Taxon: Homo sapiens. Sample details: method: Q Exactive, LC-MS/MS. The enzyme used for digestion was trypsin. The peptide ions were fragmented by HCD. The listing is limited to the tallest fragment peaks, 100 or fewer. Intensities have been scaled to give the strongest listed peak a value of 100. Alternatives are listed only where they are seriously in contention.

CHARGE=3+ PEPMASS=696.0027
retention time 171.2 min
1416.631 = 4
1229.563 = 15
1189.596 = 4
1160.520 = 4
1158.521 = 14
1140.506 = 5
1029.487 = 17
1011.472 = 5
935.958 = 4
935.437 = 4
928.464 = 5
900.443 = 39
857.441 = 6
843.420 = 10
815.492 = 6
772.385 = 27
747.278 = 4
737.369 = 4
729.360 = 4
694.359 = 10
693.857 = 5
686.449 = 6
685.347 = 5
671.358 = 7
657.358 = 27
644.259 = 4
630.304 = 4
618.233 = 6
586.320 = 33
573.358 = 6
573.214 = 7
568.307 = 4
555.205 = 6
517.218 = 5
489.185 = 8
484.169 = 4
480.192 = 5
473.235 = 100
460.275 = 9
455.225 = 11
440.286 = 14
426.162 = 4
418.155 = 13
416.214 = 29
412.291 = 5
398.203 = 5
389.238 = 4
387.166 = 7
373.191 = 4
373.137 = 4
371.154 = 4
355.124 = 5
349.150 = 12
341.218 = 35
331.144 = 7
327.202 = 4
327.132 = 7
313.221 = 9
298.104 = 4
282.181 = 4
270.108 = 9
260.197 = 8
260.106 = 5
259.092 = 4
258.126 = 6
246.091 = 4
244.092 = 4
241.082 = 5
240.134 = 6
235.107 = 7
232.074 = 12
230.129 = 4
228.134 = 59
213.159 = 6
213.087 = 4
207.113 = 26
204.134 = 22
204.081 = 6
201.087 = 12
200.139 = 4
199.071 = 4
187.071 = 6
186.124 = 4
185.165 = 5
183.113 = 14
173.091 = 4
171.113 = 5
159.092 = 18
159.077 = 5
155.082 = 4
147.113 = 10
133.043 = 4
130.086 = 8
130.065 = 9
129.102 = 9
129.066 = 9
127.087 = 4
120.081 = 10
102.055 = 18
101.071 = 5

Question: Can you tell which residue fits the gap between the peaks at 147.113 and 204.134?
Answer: The residue mass of glycine (G) is 57.021, which matches the gap of 57.021.

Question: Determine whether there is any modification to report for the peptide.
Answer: Yes, namely carbamidomethylation on C6.

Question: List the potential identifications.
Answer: GAVLVC[Carbamidomethyl]AWAEEGADALGPDGK (0.99)

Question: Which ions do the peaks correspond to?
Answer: a2 at 101.071, E immonium at 102.055, internal GP-CO at 127.087, b2 at 129.066, y1-H2O at 129.102, y1-NH3 at 130.086, C(cam) immonium at 133.043, y1 at 147.113, internal GP at 155.082, internal EG-CO at 159.077, W immonium at 159.092, internal AV at 171.113, internal AE-CO at 173.091, internal VL-CO at 185.165, y2-H2O at 186.124, internal EG at 187.071, a3 at 200.139, internal AE at 201.087, internal C[Carbamidomethyl]A-CO at 204.081, y2 at 204.134, internal PD at 213.087, internal VL at 213.159, b3 at 228.134, internal AW-CO at 230.129, internal C[Carbamidomethyl]A at 232.074, internal EE-H2O at 241.082, internal GAD at 244.092, internal AW at 258.126, internal EE at 259.092, internal VC[Carbamidomethyl] at 260.106, internal GPD at 270.108, a4 at 313.221, internal GPDG at 327.132, internal VC[Carbamidomethyl]A at 331.144, b4 at 341.218, internal EGAD at 373.137, internal LVC[Carbamidomethyl] at 373.191, internal WAE at 387.166, y4-H2O at 398.203, a5 at 412.291, y4 at 416.214, internal C[Carbamidomethyl]AW at 418.155, b5 at 440.286, y5-H2O at 455.225, y5 at 473.235, y6-H2O at 568.307, y6 at 586.320, y7 at 657.358, b7 at 671.358, y8 at 772.385, y9 at 843.420, b8 at 857.441, y10 at 900.443, b9 at 928.464, y11-H2O at 1011.472, y11 at 1029.487, y12 at 1158.521, y13 at 1229.563

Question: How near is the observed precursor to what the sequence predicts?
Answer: From the calculated m/z, 696.0018, an error of +1.2 ppm follows.

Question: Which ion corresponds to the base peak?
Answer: Ion y5 is the peak at m/z 473.235: the last 5 residues (GPDGK), charge 1+.

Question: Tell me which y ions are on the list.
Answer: y1, y2, y4, y5, y6, y7, y8, y9, y10, y11, y12 and y13.

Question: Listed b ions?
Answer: b2, b3, b4, b5, b7, b8 and b9.